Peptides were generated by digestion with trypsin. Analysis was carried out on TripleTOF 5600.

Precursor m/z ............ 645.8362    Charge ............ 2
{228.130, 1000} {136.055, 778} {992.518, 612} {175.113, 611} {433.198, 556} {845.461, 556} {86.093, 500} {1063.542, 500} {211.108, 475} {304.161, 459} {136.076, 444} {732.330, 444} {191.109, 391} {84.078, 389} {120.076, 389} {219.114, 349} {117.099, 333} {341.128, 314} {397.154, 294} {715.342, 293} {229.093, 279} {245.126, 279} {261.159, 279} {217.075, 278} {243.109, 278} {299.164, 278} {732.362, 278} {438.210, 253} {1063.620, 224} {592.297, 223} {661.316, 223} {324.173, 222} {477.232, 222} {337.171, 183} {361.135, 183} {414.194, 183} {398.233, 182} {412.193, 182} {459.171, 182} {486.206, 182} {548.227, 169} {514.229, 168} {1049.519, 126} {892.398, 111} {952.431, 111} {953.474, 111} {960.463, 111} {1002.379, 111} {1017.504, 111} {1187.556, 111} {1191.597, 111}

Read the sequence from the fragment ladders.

The precursor has m/z 645.8362 and charge 2+, which gives a neutral mass of 1289.658 Da.

The y-ion series, read from the C-terminus, with a start of 19.018 (water plus a proton):
y2 304.161: +285.143 = a gap, perhaps E + R, or V + W
y3 433.198: +129.037 = E
y4 548.227: +115.029 = D
y5 661.316: +113.089 = L/I
y6 732.362: +71.046 = A
y8 992.518: +260.156 = a gap, perhaps F + L/I
y9 1063.542: +71.024 = A
y10 1191.597: +128.055 = Q
Whole peptide (MH+) minus the last y ion: 99.07 = V

Combined: VQA(260.156 Da)ALDE(285.143 Da). These steps give only the mass of each gap. Mass does not tell L from I, so L stands for either.

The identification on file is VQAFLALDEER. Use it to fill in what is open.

Gap 260.156 -> FL (260.152)
Gap 285.143 -> ER (285.144)
Calculated mass 1289.662 Da; observed 1289.658 Da.

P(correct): 99%
Peaks accounted for: [(211.11, "b2-NH3"), (228.13, "b2"), (304.16, "y2"), (433.20, "y3"), (548.23, "y4"), (661.32, "y5"), (732.36, "y6"), (992.52, "y8"), (1063.54, "y9"), (1191.60, "y10")]